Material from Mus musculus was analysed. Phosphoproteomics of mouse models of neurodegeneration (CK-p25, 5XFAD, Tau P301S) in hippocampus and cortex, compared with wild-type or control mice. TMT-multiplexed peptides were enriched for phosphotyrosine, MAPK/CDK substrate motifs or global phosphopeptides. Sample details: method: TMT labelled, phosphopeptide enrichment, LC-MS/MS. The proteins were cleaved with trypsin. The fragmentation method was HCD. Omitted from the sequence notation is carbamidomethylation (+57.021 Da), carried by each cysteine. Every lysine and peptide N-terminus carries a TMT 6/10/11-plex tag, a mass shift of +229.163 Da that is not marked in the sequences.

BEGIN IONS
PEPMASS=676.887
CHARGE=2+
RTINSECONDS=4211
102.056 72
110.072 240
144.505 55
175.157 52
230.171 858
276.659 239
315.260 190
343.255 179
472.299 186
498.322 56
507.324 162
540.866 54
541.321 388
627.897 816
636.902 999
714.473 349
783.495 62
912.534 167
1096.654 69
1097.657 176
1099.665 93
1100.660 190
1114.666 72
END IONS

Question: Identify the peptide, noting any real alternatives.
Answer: IES(ph)LPQK 98%

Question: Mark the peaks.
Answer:
- y4, 714.47
- b1, 343.26
- b2, 472.30
- y5-H3PO4, 783.50
- y6-H3PO4, 912.53
- b3-H3PO4, 541.32
- a1, 315.26
- p-H3PO4++, 627.90
- imm(E), 102.06
- whole tag, 230.17

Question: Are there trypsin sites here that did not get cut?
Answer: It has none.

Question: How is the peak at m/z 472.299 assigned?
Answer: The m/z 472.299 peak is b2, meaning the first 2 residues (IE), charge 1+.

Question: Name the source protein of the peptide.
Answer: CEA cell adhesion moleculen23 (Ceacam23, A0A3Q4EGJ1), residues 395 to 401.